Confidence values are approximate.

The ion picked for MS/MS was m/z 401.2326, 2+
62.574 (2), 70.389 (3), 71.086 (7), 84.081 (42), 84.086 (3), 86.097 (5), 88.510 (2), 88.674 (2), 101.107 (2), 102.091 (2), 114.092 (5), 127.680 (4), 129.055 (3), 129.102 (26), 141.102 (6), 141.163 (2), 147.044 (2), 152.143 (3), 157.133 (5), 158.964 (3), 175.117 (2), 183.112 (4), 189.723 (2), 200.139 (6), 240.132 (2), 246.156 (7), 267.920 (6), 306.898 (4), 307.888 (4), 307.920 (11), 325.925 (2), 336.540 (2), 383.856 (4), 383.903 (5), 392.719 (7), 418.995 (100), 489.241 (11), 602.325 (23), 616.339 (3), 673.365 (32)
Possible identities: {"KAIAD(+57.02)AR": "75%", "other": "25%"}
Matched peaks:
62.574 2 none
70.389 3 none
71.086 7 none
84.081 42 Imm-K-NH3
84.086 3 none
86.097 5 Imm-L/I
88.510 2 none
88.674 2 none
101.107 2 a1
102.091 2 none
114.092 5 none
127.680 4 none
129.055 3 none
129.102 26 none
141.102 6 none
141.163 2 none
147.044 2 none
152.143 3 none
157.133 5 none
158.964 3 none
175.117 2 y1
183.112 4 b2-NH3
189.723 2 none
200.139 6 b2
240.132 2 none
246.156 7 y2
267.920 6 none
306.898 4 none
307.888 4 none
307.920 11 none
325.925 2 none
336.540 2 none
383.856 4 none
383.903 5 none
392.719 7 precursor-NH3²⁺
418.995 100 none
489.241 11 y4
602.325 23 y5
616.339 3 none
673.365 32 y6

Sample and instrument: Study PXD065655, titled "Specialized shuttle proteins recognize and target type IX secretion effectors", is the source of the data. Sampled organism(s): Flavobacterium johnsoniae. The sample: strain: CJ1827 (streptomycin-resistant derivative of ATCC 17061); material: cell lysate; medium: Casitone Yeast Extract (CYE); extract: anti-GFP co-immunoprecipitation after DSSO cross-linking. The peptides result from digestion with trypsin. The mass spectrometer was Q Exactive Plus. Note that fragments of known charge are reported as if singly charged.